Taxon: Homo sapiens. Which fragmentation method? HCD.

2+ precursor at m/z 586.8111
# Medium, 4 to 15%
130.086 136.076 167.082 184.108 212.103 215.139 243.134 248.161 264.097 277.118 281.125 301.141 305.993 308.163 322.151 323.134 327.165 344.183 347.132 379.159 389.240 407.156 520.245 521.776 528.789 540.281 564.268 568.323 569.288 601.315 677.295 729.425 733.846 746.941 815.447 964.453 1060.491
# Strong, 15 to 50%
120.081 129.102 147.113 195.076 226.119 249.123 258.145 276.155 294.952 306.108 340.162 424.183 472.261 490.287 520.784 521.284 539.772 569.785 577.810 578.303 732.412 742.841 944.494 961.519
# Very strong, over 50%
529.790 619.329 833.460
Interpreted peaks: y1-H2O (129.102) | y1-NH3 (130.086) | y1 (147.113) | a2 (184.108) | b2-NH3 (195.076) | b2 (212.103) | int(TL) (215.139) | int(PQ) (226.119) | int(LE) (243.134) | y2-H2O (258.145) | y2 (276.155) | b3-H2O (322.151) | b3-NH3 (323.134) | int(PQT) (327.165) | b3 (340.162) | int(TLE) (344.183) | y3 (389.240) | b4-NH3 (424.183) | y8-H2O^2+ (472.261) | y4 (490.287) | y9-H2O^2+ (520.784) | y9-H2O^2+ isotope (521.284) | y9^2+ (529.790) | prec-H2O^2+ (577.810) | prec-NH3^2+ (578.303) | y5-H2O (601.315) | y5 (619.329) | y6 (732.412) | y7-H2O (815.447) | y7 (833.460) | y8-NH3 (944.494) | y8 (961.519)
Best match: NPQTLETLEK
P(correct): 99%
Alternative assignments: none
Mods: none; Molecular formula: C50H85N13O19; Calculated monoisotopic mass: 1171.6085 Da; Error: -0.7 ppm; Cleavages seen: 9 of 9; Protein match: Beta,beta-carotene 15,15'-dioxygenase (BCO1, Q9HAY6); Organism: Homo sapiens; Precursor neutral mass: 1171.608 Da; Order not fixed by the main ion series: none